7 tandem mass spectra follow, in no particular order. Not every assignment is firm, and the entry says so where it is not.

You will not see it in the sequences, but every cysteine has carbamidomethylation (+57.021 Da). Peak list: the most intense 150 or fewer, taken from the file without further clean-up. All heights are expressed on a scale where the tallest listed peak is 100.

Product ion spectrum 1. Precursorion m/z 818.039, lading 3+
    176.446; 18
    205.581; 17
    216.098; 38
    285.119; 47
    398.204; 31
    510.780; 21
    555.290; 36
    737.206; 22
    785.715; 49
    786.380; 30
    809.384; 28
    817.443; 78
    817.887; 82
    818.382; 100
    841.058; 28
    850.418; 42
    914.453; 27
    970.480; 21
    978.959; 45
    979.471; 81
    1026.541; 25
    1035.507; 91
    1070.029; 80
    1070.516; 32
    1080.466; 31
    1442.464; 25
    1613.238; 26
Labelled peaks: nothing assigned
Assignment: no confident match

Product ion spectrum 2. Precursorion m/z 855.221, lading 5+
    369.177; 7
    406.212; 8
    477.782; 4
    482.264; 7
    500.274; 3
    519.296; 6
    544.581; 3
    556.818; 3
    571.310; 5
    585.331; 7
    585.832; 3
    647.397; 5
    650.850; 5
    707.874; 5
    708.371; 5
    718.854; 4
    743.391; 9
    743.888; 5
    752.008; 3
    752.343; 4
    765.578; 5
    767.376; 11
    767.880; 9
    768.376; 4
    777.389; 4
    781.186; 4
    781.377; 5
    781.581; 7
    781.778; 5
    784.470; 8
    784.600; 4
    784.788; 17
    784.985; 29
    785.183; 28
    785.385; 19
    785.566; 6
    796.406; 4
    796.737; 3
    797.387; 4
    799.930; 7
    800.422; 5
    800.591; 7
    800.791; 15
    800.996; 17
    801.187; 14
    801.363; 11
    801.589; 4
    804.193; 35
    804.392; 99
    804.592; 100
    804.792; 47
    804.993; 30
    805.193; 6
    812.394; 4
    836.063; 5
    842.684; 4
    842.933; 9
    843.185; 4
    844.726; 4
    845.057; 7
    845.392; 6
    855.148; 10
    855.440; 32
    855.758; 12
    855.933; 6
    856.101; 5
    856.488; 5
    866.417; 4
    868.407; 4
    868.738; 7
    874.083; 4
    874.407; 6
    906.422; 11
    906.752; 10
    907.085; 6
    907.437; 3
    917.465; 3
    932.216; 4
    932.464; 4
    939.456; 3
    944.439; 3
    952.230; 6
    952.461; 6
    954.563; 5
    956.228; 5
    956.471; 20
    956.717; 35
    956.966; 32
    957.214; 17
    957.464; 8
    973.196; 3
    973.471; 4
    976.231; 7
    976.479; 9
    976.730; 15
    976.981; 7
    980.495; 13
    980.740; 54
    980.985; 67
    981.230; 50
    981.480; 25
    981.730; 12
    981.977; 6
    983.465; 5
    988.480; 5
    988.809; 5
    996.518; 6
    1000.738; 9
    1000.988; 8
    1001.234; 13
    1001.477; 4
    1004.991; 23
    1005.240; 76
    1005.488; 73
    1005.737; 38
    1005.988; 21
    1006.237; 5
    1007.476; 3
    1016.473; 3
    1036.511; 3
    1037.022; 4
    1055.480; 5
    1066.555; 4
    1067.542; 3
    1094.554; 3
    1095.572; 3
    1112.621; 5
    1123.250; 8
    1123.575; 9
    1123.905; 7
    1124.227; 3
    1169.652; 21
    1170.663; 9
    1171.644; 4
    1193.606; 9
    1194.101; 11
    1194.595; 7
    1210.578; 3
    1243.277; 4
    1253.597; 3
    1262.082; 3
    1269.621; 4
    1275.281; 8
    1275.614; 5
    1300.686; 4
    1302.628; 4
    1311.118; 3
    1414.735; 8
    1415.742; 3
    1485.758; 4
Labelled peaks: nothing assigned
Assignment: unidentified

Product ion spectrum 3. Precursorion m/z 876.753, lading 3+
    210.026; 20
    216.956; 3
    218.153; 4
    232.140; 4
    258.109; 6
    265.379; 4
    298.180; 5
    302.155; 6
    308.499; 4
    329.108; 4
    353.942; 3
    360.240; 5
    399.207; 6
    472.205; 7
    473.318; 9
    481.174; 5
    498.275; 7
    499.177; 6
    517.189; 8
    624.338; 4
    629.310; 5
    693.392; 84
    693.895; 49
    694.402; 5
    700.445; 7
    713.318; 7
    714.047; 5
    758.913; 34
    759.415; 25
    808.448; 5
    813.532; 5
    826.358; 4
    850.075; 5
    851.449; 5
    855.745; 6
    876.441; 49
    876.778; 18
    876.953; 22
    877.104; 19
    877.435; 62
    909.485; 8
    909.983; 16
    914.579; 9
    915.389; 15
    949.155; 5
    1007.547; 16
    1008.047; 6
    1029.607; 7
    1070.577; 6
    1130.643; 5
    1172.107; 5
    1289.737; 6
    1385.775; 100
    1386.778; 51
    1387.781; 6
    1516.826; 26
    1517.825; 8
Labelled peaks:
y2 232.140
y3 360.240
y4 473.318
y6 700.445
y7 813.532
y8 914.579
y9 1029.607
y10 1130.643
y13 1385.775
y13(2+) 693.392
y14 1516.826
y14(2+) 758.913
y15(2+) 808.448
y17(2+) 909.485
y19(2+) 1007.547
y21-H3PO4(2+) 1070.577
b3-H2O 258.109
b6-H3PO4 517.189
b8-H3PO4 713.318
b10-H3PO4 915.389
VMA internal 302.155
PVMA internal 399.207
PGTTD internal 472.205
PVMAV internal 498.275
PVMAVM internal 629.310
y13(2+) 13C 693.895
y13(2+) 13C2 694.402
y14(2+) 13C 759.415
y17(2+) 13C 909.983
y19(2+) 13C 1008.047
y13 13C 1386.778
y13 13C2 1387.781
y14 13C 1517.825
Assignment: STSDGS[Phospho]PVMAVMPGTTDTIQVLKGR
Posterior probability: 85%
Alternative assignments: S[Phospho]TSDGSPVMAVMPGTTDTIQVLKGR 5%; STS[Phospho]DGSPVMAVMPGTTDTIQVLKGR 5%
Molecular formula: C106H183N30O41PS2
Calculated mass: 2627.2336 Da
Backbone bonds with an ion: 13 of 24

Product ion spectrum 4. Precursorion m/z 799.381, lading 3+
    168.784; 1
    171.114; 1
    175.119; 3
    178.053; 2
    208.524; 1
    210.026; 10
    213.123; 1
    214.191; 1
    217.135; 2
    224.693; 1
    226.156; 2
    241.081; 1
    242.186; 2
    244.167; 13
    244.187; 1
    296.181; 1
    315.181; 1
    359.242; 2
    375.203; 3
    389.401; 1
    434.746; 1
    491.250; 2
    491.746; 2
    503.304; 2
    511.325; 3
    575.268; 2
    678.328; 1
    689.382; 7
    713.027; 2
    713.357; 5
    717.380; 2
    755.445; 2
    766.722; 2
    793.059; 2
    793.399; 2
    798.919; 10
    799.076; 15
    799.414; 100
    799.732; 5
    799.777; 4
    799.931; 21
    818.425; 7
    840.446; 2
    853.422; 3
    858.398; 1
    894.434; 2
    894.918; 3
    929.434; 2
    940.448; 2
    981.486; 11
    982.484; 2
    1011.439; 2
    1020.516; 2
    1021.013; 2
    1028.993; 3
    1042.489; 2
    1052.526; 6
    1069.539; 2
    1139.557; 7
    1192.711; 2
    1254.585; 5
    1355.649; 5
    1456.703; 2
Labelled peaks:
y2 244.167
y3 375.203
y4 503.304
y5 689.382
y6 818.425
y7 981.486
y7(2+) 491.250
y8 1052.526
y9 1139.557
y10 1254.585
y11 1355.649
y11(2+) 678.328
y12 1456.703
y15(2+) 894.434
b2 242.186
b7 853.422
b8 940.448
y2-H2O 226.156
y18-H3PO4(2+) 1028.993
b5-H3PO4 511.325
b7-H3PO4 755.445
a2 214.191
precursor-H3PO4(3+) 766.722
WK internal 315.181
EWKM internal 575.268
y7(2+) 13C 491.746
y7 13C 982.484
Assignment: KISLS[Phospho]PFSTTDSAYEWKMPK
Posterior probability: 80%
Alternative assignments: KIS[Phospho]LSPFSTTDSAYEWKMPK 15%

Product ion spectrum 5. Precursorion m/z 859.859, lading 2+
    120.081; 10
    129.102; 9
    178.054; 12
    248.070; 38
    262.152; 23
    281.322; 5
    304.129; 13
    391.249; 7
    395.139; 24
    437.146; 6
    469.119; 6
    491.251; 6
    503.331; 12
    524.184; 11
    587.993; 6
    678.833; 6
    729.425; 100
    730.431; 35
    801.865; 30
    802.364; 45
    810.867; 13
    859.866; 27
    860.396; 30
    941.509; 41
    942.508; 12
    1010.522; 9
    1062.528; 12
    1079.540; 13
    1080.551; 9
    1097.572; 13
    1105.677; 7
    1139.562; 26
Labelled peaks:
y2 262.152
y4 503.331
y6 729.425
y8 941.509
b2 248.070
b3 395.139
b4 524.184
y9-H3PO4 1010.522
y10-H3PO4 1097.572
precursor-H3PO4(2+) 810.867
precursor(2+) 859.866
CFE internal 437.146
imm F 120.081
y6 13C 730.431
y8 13C 942.508
Assignment: SCFESS[Phospho]PDPELKSR
Posterior probability: 95%
Alternative assignments: none close
Molecular formula: C68H108N19O29PS
Calculated mass: 1717.7019 Da
Backbone bonds with an ion: 7 of 13

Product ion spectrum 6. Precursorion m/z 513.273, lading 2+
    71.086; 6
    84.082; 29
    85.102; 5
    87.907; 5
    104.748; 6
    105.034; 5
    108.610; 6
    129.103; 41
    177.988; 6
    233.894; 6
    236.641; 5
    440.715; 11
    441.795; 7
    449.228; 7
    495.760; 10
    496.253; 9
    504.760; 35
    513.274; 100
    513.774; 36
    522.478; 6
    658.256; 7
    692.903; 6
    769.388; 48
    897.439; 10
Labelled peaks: nothing assigned
Assignment: unknown

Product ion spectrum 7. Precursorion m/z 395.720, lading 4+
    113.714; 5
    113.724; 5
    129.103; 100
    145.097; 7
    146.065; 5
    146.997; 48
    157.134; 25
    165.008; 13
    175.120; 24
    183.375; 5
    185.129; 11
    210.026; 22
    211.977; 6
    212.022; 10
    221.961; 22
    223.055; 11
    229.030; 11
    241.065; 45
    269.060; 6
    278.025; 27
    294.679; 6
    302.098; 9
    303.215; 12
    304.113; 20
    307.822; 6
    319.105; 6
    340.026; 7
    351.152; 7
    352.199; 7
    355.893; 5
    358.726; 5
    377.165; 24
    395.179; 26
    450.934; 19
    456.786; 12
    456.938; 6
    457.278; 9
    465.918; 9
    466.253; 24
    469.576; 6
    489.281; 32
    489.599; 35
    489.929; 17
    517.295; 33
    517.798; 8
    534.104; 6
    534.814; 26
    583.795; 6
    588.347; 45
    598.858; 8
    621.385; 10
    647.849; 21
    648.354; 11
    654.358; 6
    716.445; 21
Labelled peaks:
y1 175.120
y2 303.215
y4 489.281
y5 588.347
y5(2+) 294.679
y6 716.445
y6(2+) 358.726
y8(2+) 456.786
y11(2+) 647.849
y12(3+) 465.918
y13(3+) 489.599
b2 185.129
y10-H3PO4(2+) 534.814
y11-H3PO4(2+) 598.858
a2 157.134
y13(3+) 13C 489.929
y11(2+) 13C 648.354
Assignment: LATKSS[Phospho]PVKVGEKR
Posterior probability: 85%
Alternative assignments: LATKS[Phospho]SPVKVGEKR 10%
Molecular formula: C65H119N20O23P
Calculated mass: 1578.8495 Da
Backbone bonds with an ion: 9 of 13

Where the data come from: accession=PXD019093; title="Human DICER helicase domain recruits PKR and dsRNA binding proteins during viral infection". The biological material was derived from Homo sapiens. Data acquired on Q Exactive.